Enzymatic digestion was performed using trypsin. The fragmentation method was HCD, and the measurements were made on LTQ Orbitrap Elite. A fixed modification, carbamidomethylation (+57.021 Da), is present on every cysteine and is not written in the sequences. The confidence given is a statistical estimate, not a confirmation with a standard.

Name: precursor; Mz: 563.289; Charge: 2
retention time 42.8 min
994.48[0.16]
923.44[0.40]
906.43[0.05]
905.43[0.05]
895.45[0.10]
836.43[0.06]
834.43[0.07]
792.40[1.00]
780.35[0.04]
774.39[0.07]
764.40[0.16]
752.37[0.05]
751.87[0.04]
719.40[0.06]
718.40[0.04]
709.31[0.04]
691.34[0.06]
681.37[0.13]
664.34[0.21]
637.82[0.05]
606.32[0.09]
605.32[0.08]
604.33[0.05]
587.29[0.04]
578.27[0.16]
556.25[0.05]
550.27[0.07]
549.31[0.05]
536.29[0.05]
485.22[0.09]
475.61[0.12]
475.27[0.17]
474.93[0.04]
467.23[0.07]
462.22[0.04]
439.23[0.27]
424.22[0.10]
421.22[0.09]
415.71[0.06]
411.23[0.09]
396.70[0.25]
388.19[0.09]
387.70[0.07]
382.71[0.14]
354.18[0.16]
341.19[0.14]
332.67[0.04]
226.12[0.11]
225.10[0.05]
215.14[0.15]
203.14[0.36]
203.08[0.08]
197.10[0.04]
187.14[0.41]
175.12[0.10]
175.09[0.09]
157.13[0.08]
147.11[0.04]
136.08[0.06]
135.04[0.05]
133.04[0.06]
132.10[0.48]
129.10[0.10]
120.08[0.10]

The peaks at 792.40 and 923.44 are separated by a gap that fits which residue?
It works out to 131.04, which fits methionine (M) (residue mass 131.04).

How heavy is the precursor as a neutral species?
Computed: 1124.563 Da. Method: (m/z − 1.00728) × 2.

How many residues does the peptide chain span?
10 residues in total.

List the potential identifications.
TLSHPQQMAL (very high)

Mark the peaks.
b7 at 792.40; y1 at 132.10; a2 at 187.14; b8 at 923.44; y2 at 203.14; b4 at 439.23; b7^2 at 396.70; b6 at 664.34; int PQQ at 354.18; b9 at 994.48; a7 at 764.40; b2 at 215.14; int PQ at 226.12; a8 at 895.45; b7-17^2 at 388.19; int PQQM at 485.22; b4-18 at 421.22; int MA-28 at 175.09; a4 at 411.23; int MA at 203.08; b7-18 at 774.39; b7-18^2 at 387.70; int SH at 225.10; b8-18 at 905.43; int PQQMA at 556.25; int SH-28 at 197.10; b8^2 at 462.22; b6^2 at 332.67

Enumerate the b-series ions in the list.
b2, b4, b6, b7, b8 and b9.

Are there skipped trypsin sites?
The peptide contains none.